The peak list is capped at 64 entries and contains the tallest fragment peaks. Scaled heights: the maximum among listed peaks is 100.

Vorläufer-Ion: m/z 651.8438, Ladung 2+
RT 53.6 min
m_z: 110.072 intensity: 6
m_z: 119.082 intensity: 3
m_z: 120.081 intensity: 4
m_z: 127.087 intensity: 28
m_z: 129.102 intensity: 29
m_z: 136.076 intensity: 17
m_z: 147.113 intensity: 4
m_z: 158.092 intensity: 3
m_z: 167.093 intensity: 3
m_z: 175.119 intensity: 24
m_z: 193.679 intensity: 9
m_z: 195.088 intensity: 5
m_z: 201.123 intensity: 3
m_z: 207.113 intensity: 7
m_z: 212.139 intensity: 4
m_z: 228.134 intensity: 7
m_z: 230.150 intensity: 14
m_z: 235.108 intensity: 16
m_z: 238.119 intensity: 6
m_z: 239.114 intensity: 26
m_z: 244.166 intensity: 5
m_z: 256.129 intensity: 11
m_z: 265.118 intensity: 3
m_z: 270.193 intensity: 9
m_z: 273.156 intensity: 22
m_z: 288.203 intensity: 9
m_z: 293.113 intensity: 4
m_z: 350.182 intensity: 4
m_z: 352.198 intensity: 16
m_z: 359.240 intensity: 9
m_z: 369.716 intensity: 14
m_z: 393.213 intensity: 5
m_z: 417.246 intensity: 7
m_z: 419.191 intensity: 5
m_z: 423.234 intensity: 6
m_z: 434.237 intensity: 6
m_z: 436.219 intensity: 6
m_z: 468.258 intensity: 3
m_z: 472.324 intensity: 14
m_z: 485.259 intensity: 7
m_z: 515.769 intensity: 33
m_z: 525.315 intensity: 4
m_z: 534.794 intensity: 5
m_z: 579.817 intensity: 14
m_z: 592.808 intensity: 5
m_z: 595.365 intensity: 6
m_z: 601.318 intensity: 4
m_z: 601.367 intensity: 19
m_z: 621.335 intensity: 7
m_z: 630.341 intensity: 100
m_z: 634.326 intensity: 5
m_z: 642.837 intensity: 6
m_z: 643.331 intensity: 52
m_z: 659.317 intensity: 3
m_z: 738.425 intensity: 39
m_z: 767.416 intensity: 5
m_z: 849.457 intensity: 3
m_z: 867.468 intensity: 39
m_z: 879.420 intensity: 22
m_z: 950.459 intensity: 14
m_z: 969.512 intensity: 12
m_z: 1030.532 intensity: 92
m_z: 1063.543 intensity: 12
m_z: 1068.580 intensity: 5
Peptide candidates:
#1 [Carbamyl]-TKYEHELALR, 99%
PTMs: carbamylation on the N-terminus | Elemental formula: C57H91N17O18 | Calculated mass: 1301.6728 Da | Explained intensity: 52% | Stretches of unproven order: none
Peaks accounted for: 175.119 = y1 +R; 288.203 = y2 +L; 359.240 = y3 +A; 472.324 = y4 +L; 601.367 = y5 +E; 738.425 = y6 +H; 369.716 = y6^2+; 867.468 = y7 +E; 434.237 = y7^2+; 1030.532 = y8 +Y; 515.769 = y8^2+; 579.817 = y9^2+ +K; 273.156 = b2 +[Carbamyl]-TK; 436.219 = b3 +Y; 158.092 = y1-NH3; 270.193 = y2-H2O; 849.457 = y7-H2O; 256.129 = b2-NH3; 419.191 = b3-NH3; 642.837 = precursor-H2O^2+; 643.331 = precursor-NH3^2+; 265.118 = int. YE-CO; 293.113 = int. YE; 110.072 = imm(H); 136.076 = imm(Y)

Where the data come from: The biological source of the sample is Homo sapiens. The sample: material: saliva; clinical group: healthy; fraction: 3. Digestion of the proteins employed trypsin. Peptide fragmentation: HCD.